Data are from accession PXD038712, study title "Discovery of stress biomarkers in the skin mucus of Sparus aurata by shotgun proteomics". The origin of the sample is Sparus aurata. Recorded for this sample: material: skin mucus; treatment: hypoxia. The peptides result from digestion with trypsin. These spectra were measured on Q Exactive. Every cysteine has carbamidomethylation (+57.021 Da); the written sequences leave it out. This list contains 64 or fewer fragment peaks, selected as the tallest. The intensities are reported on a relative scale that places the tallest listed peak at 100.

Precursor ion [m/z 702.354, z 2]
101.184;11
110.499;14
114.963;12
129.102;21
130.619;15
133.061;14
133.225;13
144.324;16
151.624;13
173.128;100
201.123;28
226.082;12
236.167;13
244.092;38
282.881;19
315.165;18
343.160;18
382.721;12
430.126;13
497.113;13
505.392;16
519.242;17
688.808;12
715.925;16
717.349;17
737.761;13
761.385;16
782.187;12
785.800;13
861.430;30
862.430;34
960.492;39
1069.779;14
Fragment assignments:
- 519.242: y4
- 861.430: y7
- 960.492: y8
- 201.123: b2
- 315.165: b3
- 129.102: y1-H2O
- 173.128: a2
- 343.160: int NEV
Matches: {"SINEVTIQEDQK": "fairly confident, 90%"}
Mods: none | Calculated mass: 1402.6940 Da | Cleavages seen: 5 of 11 | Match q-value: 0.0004 | Protein: Crystallin beta-gamma domain containing 1a (crybg1a, A0A671W128)